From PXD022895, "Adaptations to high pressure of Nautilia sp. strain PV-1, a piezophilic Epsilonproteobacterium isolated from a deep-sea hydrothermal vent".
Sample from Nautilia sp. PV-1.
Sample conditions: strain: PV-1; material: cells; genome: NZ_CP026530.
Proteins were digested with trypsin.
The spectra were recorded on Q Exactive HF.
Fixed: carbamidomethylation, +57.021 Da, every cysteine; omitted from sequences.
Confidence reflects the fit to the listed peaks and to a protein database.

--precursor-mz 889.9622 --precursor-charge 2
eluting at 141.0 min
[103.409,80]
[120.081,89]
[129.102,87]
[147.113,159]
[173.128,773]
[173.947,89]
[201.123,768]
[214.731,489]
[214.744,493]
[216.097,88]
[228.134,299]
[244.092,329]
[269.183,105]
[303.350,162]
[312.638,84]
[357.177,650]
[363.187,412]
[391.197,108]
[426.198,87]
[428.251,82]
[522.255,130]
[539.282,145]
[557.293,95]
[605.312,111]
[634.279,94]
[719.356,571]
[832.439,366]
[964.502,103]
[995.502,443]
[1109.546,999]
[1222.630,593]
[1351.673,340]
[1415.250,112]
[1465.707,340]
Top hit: SLLNEINYINEITDK [very strong, 99%]
Modifications: none
Calculated mass: 1777.9098 Da
Error: +0.0 ppm
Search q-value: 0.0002
From protein: histidine kinase (NAMH_0248, B9L7R5)
Precursor neutral mass: 1777.910 Da
Residues the ladder does not order: S1-L2, E11-I12, T13-D14
Explained peaks:
- 1109.546: y9
- 173.128: a2
- 201.123: b2
- 357.177: internal LNE
- 1222.630: y10
- 719.356: y6
- 995.502: y8
- 363.187: y3
- 832.439: y7
- 1465.707: y12
- 1351.673: y11
- 244.092: internal NE
- 228.134: internal LN
- 147.113: y1
- 539.282: b5-H2O
- 605.312: y5
- 391.197: internal INY
- 557.293: b5
- 216.097: internal NE-CO
- 129.102: y1-H2O
- 428.251: b4